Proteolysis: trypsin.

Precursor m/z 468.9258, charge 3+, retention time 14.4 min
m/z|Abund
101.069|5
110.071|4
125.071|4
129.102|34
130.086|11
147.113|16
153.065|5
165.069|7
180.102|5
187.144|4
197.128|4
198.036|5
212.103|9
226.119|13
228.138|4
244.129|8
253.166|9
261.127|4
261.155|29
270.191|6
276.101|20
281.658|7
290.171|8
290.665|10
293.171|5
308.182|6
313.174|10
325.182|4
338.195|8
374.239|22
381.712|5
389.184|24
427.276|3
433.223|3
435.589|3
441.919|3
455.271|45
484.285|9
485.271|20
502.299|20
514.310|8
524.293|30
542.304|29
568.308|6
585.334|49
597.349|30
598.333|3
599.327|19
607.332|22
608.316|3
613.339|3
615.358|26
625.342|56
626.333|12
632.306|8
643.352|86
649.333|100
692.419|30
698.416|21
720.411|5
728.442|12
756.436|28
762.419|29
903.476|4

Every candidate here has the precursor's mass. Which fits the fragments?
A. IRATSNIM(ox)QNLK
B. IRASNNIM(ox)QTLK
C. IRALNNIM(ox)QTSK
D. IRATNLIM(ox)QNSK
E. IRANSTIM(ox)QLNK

E, i.e. IRANSTIM(ox)QLNK. Matched b and y fragment ions: 10 for A, 3 for B, 2 for C, 2 for D and 14 for E.

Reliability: 0.99
Fragment matches:
m/z 147.11: y1
m/z 261.16: y2
m/z 374.24: y3
m/z 502.30: y4
m/z 649.33: y5
m/z 762.42: y6
m/z 381.71: y6²⁺
m/z 270.19: b2
m/z 455.27: b4
m/z 228.14: b4²⁺
m/z 542.30: b5
m/z 643.35: b6
m/z 756.44: b7
m/z 903.48: b8
m/z 129.10: y1-H2O
m/z 130.09: y1-NH3
m/z 244.13: y2-NH3
m/z 484.29: y4-H2O
m/z 485.27: y4-NH3
m/z 585.33: y5-CH4SO
m/z 632.31: y5-NH3
m/z 698.42: y6-CH4SO
m/z 253.17: b2-NH3
m/z 524.29: b5-H2O
m/z 625.34: b6-H2O
m/z 313.17: b6-H2O²⁺
m/z 427.28: a4
m/z 514.31: a5
m/z 615.36: a6
m/z 728.44: a7
m/z 261.13: internal-IM(ox)
m/z 276.10: internal-M(ox)Q
m/z 389.18: internal-IM(ox)Q
m/z 101.07: Imm-Q